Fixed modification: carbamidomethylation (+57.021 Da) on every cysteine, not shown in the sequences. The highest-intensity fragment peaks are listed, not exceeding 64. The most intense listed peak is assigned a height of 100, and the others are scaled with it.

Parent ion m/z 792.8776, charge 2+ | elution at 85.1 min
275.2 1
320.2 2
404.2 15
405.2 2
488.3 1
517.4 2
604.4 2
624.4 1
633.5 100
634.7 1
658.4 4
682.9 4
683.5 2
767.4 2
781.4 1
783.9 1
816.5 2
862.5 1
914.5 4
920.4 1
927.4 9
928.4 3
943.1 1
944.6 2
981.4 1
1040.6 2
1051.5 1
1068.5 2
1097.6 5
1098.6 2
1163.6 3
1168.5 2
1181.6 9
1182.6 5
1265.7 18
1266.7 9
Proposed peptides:
1) YGVPAGICYSLPCK 99%
Formula: C71H109N17O20S2
Theoretical neutral mass: 1583.7476 Da
Error: -4.4 ppm
Intensity explained: 87%
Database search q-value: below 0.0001
Species: Prymnesium parvum
Order not fixed by the main ion series: Y1-G2, P4-A5, G6-I7, C8-Y9, P12-K14
Fragment assignments:
ion	m/z
b3	320.2
y3	404.2
y3 M+1	405.2
b5	488.3
y5	604.4
y11++	633.5
b7	658.4
y12++	682.9
y7	927.4
y7 M+1	928.4
b10	1068.5
y9	1097.6
y9 M+1	1098.6
b11-H2O	1163.6
b11	1181.6
b11 M+1	1182.6
y11	1265.7
y11 M+1	1266.7

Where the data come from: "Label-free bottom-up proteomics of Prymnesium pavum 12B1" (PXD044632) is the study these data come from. Taxonomy: Prymnesium parvum. Recorded for this sample: strain: 12B1; material: lyophilized cell pellet; extract: tryptic peptides (urea/SDS lysate). Proteolytic enzyme: trypsin. The instrument in this experiment was Orbitrap Fusion; ions were fragmented by CID. Expect fragment mass errors of up to 0.5 m/z.